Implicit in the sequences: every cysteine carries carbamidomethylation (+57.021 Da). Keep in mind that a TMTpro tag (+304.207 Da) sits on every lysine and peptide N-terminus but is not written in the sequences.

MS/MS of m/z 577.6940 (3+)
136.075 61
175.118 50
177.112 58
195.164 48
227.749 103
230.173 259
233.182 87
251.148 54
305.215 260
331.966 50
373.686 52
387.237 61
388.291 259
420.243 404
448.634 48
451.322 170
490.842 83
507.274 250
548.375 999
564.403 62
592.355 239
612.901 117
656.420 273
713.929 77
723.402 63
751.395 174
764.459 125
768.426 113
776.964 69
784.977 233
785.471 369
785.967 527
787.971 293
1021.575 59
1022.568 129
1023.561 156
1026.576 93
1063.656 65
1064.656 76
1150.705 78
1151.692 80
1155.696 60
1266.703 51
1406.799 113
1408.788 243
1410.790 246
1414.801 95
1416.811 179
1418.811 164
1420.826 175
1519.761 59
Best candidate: DSPFKPK
Confidence: 0.98
Not ruled out: -
Theoretical neutral mass: 1730.0548 Da
Mass error: +3.1 ppm
Bond coverage: 5 of 6
Source protein: Retinoblastoma-binding protein 5 (RBBP5, Q15291)
Protein positions: 496-502
Protein's organism: Homo sapiens
Fragment annotation: 305.22 = tag ion; 420.24 = b1; 451.32 = y1; 490.84 = y3^2+; 507.27 = b2; 548.38 = y2; 592.36 = b5^2+; 612.90 = y5^2+; 656.42 = y6^2+; 723.40 = a4; 751.40 = b4

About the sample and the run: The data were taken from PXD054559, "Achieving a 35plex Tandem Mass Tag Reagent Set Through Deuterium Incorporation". Species sampled: Homo sapiens. Sample conditions: material: cells. The digest was prepared with trypsin. The data were collected using HCD fragmentation.